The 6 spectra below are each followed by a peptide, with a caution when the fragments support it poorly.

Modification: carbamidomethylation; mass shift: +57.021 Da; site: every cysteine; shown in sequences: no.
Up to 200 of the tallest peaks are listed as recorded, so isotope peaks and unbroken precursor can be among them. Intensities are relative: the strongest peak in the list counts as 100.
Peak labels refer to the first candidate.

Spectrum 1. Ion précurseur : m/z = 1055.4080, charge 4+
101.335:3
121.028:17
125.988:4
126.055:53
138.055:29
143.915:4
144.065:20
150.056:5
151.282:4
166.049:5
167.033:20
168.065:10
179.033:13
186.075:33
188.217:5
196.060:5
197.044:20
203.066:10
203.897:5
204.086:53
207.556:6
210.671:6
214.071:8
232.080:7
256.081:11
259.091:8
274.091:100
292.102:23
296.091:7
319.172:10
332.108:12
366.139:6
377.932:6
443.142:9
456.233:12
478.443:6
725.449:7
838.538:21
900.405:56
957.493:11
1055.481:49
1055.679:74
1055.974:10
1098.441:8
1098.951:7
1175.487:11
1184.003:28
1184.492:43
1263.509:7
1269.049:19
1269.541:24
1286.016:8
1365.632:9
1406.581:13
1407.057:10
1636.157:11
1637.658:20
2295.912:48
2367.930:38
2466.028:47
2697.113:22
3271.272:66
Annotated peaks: nothing assigned
ID: none found
Observed mass: 4217.603 Da

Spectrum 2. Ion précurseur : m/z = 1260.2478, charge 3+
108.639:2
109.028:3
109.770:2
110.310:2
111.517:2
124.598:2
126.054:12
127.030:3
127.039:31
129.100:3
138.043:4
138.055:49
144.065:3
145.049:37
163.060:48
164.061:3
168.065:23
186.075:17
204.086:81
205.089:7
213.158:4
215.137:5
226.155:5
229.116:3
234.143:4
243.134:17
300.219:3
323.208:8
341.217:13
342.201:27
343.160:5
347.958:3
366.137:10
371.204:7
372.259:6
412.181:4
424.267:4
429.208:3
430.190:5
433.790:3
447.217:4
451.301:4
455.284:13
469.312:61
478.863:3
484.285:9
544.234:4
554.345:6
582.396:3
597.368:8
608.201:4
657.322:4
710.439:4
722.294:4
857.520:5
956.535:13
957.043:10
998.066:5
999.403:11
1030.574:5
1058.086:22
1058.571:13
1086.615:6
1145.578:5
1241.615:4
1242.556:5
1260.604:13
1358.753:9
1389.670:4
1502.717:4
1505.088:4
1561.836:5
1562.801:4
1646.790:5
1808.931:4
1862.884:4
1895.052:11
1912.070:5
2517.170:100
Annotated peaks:
234.143 y2 +SK
371.204 y3 +H
484.285 y4 +L
597.368 y5 +I
857.520 y7 +FI
1086.615 y9 +TQ
1358.753 y12 +SNA
243.134 b2 +IE
342.201 b3 +V
455.284 b4 +L
554.345 b5 +V
129.100 y1-H2O
215.137 a2
138.055 ox HexNAc fragment
144.065 ox HexNAc fragment
168.065 ox HexNAc-2H2O
186.075 ox HexNAc-H2O
204.086 ox HexNAc
366.137 ox HexHexNAc
956.535 Y0++
1058.086 Y1++
1912.070 Y0
205.089 ox HexNAc isotope
957.043 Y0++ isotope
ID: IEVLVSN(HexNAc2Hex9)ATQFIILHSK via the M+2 peak (prob. 90%)
Elemental formula: C158H262N24O80; Observed mass: 3777.722 Da (M+2 peak); Order not fixed by the main ion series: I1-E2, S6-A8, T9-Q10, F11-I12, S16-K17

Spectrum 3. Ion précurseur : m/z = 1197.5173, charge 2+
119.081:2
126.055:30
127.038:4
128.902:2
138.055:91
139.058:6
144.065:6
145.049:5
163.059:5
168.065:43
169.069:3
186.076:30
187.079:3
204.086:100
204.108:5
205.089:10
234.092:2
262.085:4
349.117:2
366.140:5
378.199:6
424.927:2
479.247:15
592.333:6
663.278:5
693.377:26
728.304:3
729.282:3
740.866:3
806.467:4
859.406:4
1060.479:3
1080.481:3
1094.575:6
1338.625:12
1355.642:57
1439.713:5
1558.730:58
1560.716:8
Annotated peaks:
378.199 y4
479.247 y5 +T
592.333 y6 +L
693.377 y7 +T
806.467 y8 +L
1094.575 y11 +SSN
262.085 b2 +TC
349.117 b3 +S
663.278 b6 +SNL
859.406 b8-H2O
234.092 a2
138.055 ox HexNAc fragment
144.065 ox HexNAc fragment
168.065 ox HexNAc-2H2O
186.076 ox HexNAc-H2O
204.086 ox HexNAc
366.140 ox HexHexNAc
1355.642 Y0
1558.730 Y1
139.058 ox HexNAc fragment isotope
169.069 ox HexNAc-2H2O isotope
187.079 ox HexNAc-H2O isotope
205.089 ox HexNAc isotope
ID: TCSSNLTLTSGSK carrying about 1038 Da of N-glycan of unsettled composition (prob. 90%)
Observed mass: 2393.020 Da

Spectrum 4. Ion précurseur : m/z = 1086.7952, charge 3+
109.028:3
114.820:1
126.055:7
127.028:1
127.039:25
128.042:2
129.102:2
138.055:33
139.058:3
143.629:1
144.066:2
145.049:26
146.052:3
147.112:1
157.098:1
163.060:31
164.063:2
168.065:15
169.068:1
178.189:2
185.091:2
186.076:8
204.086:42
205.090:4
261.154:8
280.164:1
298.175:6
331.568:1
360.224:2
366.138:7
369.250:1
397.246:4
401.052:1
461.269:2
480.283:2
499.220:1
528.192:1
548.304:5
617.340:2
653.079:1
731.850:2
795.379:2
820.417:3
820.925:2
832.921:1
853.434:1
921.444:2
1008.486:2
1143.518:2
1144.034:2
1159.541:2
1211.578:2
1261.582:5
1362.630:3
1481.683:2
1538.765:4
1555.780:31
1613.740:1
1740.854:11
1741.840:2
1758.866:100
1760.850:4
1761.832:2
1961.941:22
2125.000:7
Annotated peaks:
147.112 y1 +K
261.154 y2 +N
360.224 y3 +V
461.269 y4 +T
548.304 y5 +S
921.444 y8 +CNV
1159.541 y10 +TH
185.091 b2 +SP
298.175 b3 +I
397.246 b4 +V
795.379 b7 +THC
1008.486 b9 +NV
129.102 y1-H2O
480.283 b5-H2O
617.340 b6-H2O
369.250 a4
138.055 ox HexNAc fragment
144.066 ox HexNAc fragment
168.065 ox HexNAc-2H2O
186.076 ox HexNAc-H2O
204.086 ox HexNAc
366.138 ox HexHexNAc
528.192 ox Hex2HexNAc
1143.518 Y4++
1555.780 Y0
1758.866 Y1
1961.941 Y2
139.058 ox HexNAc fragment isotope
169.068 ox HexNAc-2H2O isotope
205.090 ox HexNAc isotope
ID: SPIVTHCN(HexNAc2Hex8)VSTVNK (prob. 90%)
Elemental formula: C129H216N22O72S; Observed mass: 3257.364 Da; Order not fixed by the main ion series: S1-P2, T5-H6, N8-V9

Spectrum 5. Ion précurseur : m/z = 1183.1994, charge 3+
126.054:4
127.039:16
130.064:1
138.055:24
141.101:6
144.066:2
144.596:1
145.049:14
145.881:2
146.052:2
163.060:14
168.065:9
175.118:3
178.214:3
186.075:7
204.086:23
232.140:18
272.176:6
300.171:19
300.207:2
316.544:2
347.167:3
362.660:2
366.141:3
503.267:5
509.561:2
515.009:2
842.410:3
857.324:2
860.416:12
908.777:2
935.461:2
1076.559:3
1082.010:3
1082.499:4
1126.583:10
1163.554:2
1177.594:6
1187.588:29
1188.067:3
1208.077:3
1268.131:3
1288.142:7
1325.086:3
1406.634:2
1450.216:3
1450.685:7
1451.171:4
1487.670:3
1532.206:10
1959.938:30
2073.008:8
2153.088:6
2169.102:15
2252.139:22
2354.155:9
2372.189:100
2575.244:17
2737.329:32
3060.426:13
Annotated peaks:
175.118 y1 +R
232.140 y2 +G
347.167 y3 +D
503.267 y4 +R
860.416 y7 +LED
935.461 y16++
300.171 b2 +LW
842.410 y7-H2O
272.176 a2
138.055 ox HexNAc fragment
144.066 ox HexNAc fragment
168.065 ox HexNAc-2H2O
186.075 ox HexNAc-H2O
204.086 ox HexNAc
366.141 ox HexHexNAc
1288.142 Y2++
1450.216 Y4++
2169.102 Y0
2372.189 Y1
2575.244 Y2
2737.329 Y3
ID: LWLPVN(HexNAc2Hex6)LTWADLEDRDGR (prob. 90%)
Elemental formula: C150H235N29O69; Observed mass: 3546.576 Da; Order not fixed by the main ion series: L1-W2, L3-D11, L12-D14

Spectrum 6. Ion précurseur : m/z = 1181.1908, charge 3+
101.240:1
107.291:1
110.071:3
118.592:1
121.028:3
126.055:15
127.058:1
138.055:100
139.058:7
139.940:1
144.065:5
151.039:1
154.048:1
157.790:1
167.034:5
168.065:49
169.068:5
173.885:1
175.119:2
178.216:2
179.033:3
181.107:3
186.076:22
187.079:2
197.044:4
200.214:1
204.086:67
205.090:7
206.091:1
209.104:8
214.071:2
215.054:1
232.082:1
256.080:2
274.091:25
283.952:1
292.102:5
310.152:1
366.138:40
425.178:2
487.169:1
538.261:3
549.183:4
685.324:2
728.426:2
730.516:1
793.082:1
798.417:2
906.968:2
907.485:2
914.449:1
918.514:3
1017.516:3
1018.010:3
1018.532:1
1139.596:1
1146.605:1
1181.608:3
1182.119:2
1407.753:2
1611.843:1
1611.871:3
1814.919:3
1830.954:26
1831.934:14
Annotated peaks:
175.119 y1 +R
209.104 b2 +HA
310.152 b3 +T
425.178 b4 +D
538.261 b5 +L
685.324 b6 +F
798.417 b7 +I
1139.596 b10 +DLL
181.107 a2
138.055 ox HexNAc fragment
144.065 ox HexNAc fragment
168.065 ox HexNAc-2H2O
186.076 ox HexNAc-H2O
204.086 ox HexNAc
274.091 ox NeuAc-H2O
292.102 ox NeuAc
366.138 ox HexHexNAc
1017.516 Y2++
1830.954 Y1
110.071 imm(H)
139.058 ox HexNAc fragment isotope
169.068 ox HexNAc-2H2O isotope
187.079 ox HexNAc-H2O isotope
205.090 ox HexNAc isotope
206.091 ox HexNAc 2nd isotope
1018.010 Y2++ isotope
ID: HATDLFIDLLN(HexNAc4Hex5NeuAc1)VTR (prob. 90%)
Elemental formula: C146H237N25O75; Observed mass: 3540.551 Da; Order not fixed by the main ion series: H1-A2, D8-L10, N11-T13

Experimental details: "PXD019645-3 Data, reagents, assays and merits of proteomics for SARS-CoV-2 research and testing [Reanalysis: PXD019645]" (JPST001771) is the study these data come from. The proteins had been digested by trypsin. Acquisition was done on Orbitrap Fusion Lumos.